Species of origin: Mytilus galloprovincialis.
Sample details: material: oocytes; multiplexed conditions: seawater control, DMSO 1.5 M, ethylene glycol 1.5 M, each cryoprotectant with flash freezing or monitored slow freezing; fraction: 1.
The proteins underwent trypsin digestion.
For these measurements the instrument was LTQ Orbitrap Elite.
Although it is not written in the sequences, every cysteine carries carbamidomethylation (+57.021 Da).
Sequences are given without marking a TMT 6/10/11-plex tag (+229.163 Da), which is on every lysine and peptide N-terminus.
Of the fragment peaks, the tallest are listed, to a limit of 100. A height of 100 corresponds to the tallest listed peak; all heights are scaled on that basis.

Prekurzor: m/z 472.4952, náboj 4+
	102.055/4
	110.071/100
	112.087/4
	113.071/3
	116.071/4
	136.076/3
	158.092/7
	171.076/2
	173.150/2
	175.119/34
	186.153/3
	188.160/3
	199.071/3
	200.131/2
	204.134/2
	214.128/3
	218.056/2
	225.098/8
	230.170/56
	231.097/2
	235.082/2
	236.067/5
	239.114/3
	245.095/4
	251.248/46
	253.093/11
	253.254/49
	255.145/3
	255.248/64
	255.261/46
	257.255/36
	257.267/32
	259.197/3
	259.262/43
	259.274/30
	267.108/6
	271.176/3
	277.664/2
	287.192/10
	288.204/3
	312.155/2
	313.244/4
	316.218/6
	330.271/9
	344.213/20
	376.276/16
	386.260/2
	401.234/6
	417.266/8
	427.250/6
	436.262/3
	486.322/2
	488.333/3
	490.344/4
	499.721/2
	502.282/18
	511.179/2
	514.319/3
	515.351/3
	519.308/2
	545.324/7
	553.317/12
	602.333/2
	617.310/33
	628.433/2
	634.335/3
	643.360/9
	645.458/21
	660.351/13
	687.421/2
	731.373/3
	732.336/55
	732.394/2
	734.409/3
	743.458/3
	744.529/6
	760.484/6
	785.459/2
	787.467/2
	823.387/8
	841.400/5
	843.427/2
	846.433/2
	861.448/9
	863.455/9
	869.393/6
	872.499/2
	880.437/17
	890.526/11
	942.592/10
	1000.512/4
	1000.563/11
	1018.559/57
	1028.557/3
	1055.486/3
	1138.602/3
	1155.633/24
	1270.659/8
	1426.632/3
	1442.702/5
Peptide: GGTGDDHEEDKLR, probability 99%
Formula: C72[13C]8H129N21[15N]2O29; Theoretical neutral mass: 1885.9536 Da; Error: -1.0 ppm; Cleavages seen: 12 of 12; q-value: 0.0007
Fragment annotation: {"175.119": "y1 +R", "288.204": "y2 +L", "645.458": "y3 +K", "760.484": "y4 +D", "1155.633": "y7 +HEE", "1270.659": "y8 +D", "1442.702": "y10 +GD", "287.192": "b1 +G", "344.213": "b2 +G", "502.282": "b4 +TG", "617.310": "b5 +D", "732.336": "b6 +D", "869.393": "b7 +H", "499.721": "b8(2+) +E", "158.092": "y1-17", "271.176": "y2-17", "628.433": "y3-17", "743.458": "y4-17", "872.499": "y5-17", "436.262": "y5-18(2+)", "1000.563": "y6-18", "1138.602": "y7-17", "427.250": "b3-18", "259.197": "a1", "316.218": "a2", "417.266": "a3", "841.400": "a7", "511.179": "internal-DHEE", "602.333": "internal-EDK", "731.373": "internal-EEDK", "102.055": "Imm-E", "110.071": "Imm-H", "112.087": "Imm-R-17", "230.170": "whole tag"}